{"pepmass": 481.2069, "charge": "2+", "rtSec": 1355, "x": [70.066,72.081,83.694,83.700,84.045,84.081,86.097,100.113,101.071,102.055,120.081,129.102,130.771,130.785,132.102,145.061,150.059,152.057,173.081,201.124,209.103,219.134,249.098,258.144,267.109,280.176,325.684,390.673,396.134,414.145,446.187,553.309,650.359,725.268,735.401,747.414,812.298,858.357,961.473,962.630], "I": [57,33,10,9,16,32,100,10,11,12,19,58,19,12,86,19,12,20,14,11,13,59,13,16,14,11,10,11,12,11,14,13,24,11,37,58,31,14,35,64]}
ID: EHM(+15.99)QGSGSL
Reliability: confident
PTMs: oxidation on M3
Precursor mass error: +2.2 ppm
Protein match: E3 ubiquitin-protein ligase RNF213 (RNF213, Q63HN8)
Species: Homo sapiens
Precursor neutral mass: 960.399 Da
Order taken from the database: E1-H2, Q4-G7
Peak identities:
  86.097 L/I immonium
  132.102 y(1)+
  219.134 y(2)+
  812.298 b(8)-H2O+
  258.144 y(3)-H2O+
  84.045 E-H2O immonium
  267.109 b(2)+
  249.098 b(2)-H2O+
  102.055 a(1)+
  396.134 b(3)-H2O+
  201.124 y(2)-H2O+
  101.071 Q immonium
  725.268 b(7)-H2O+
  414.145 b(3)+

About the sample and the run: The material is from Homo sapiens. The peptides were analyzed without enzymatic digestion. Measured on orbitrap.